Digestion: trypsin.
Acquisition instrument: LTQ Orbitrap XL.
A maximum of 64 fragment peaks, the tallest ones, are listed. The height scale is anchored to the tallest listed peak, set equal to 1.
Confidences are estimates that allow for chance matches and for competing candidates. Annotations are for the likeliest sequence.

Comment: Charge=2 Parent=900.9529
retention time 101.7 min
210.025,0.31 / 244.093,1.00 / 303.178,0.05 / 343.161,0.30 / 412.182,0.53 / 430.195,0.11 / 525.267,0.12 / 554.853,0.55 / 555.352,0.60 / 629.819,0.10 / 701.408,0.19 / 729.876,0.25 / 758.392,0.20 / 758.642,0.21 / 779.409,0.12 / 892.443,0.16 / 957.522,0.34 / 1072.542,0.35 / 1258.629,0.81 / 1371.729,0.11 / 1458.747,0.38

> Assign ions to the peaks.
m/z 244.093: b2
m/z 303.178: y2
m/z 343.161: b3
m/z 412.182: b4-H2O
m/z 430.195: b4
m/z 525.267: b5-H2O
m/z 629.819: y10++
m/z 701.408: y6
m/z 729.876: y12++
m/z 779.409: y13++
m/z 892.443: p-NH3++
m/z 957.522: y8
m/z 1072.542: y9
m/z 1258.629: y10
m/z 1371.729: y11
m/z 1458.747: y12

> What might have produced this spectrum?
1) DQVSIWDQQGNKVQR	secure, 99%

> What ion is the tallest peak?
m/z 244.093 is identified as b2, representing the first 2 residues (DQ), charge 1+.

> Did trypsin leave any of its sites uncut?
Count: 1. Location: after K12.

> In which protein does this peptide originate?
Glutamine--fructose-6-phosphate aminotransferase [isomerizing] (glmS, Q88BX8), residues 219 to 233.

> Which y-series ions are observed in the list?
y2, y6, y8, y9, y10, y11, y12 and y13.